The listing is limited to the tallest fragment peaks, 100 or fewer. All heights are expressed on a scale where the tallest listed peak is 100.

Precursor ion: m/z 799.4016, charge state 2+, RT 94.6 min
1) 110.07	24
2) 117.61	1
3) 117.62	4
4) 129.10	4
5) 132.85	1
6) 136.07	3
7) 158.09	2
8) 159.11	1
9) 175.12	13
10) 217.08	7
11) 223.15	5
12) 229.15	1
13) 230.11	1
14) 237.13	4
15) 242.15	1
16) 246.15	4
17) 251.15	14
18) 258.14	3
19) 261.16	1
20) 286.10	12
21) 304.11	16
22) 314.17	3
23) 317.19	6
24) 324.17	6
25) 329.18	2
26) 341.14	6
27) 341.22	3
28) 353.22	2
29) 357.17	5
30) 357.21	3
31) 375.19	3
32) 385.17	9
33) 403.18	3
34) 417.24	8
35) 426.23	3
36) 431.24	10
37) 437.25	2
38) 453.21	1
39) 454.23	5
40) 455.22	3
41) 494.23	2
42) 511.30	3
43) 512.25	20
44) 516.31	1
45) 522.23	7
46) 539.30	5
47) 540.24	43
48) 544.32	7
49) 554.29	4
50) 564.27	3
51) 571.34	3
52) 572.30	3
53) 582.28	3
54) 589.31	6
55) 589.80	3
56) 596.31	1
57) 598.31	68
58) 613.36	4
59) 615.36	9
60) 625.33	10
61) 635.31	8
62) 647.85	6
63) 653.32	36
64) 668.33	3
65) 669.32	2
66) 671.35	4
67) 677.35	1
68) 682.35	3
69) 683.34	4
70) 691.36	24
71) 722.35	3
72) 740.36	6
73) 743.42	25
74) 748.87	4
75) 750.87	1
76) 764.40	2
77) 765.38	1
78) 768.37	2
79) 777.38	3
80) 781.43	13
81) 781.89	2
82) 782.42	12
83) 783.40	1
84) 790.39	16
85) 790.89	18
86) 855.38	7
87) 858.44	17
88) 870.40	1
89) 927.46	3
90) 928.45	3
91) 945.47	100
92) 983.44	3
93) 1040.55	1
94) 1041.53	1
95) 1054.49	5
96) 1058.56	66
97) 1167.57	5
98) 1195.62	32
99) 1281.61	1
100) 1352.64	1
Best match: TDSVHLSDQAINAAR [confident, 99%]
PTMs: none; Elemental formula: C65H108N22O25; Precursor error: +1.9 ppm; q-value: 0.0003; Measured neutral mass: 1596.789 Da
Ion assignments: [(110.07, "imm H"), (158.09, "y1-NH3"), (175.12, "y1"), (217.08, "b2"), (223.15, "internal HL-CO"), (237.13, "internal VH"), (246.15, "y2"), (251.15, "internal HL"), (286.10, "b3-H2O"), (304.11, "b3"), (317.19, "y3"), (324.17, "internal SVH"), (375.19, "a4"), (385.17, "b4-H2O"), (403.18, "b4"), (431.24, "y4"), (437.25, "internal SVHL"), (453.21, "internal HLSD"), (512.25, "a5"), (522.23, "b5-H2O"), (540.24, "b5"), (544.32, "y5"), (589.31, "y11-H2O²⁺"), (589.80, "y11-NH3²⁺"), (598.31, "y11²⁺"), (615.36, "y6"), (625.33, "a6"), (635.31, "b6-H2O"), (647.85, "y12²⁺"), (653.32, "b6"), (682.35, "y13-H2O²⁺"), (691.36, "y13²⁺"), (722.35, "b7-H2O"), (740.36, "b7"), (743.42, "y7"), (748.87, "y14²⁺"), (790.39, "precursor-H2O²⁺"), (790.89, "precursor-NH3²⁺"), (855.38, "b8"), (858.44, "y8"), (927.46, "y9-H2O"), (928.45, "y9-NH3"), (945.47, "y9"), (983.44, "b9"), (1040.55, "y10-H2O"), (1041.53, "y10-NH3"), (1054.49, "b10"), (1058.56, "y10"), (1167.57, "b11"), (1195.62, "y11"), (1281.61, "b12"), (1352.64, "b13")]

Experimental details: Cleaved with trypsin. Precursors were fragmented using HCD; instrument: Q Exactive.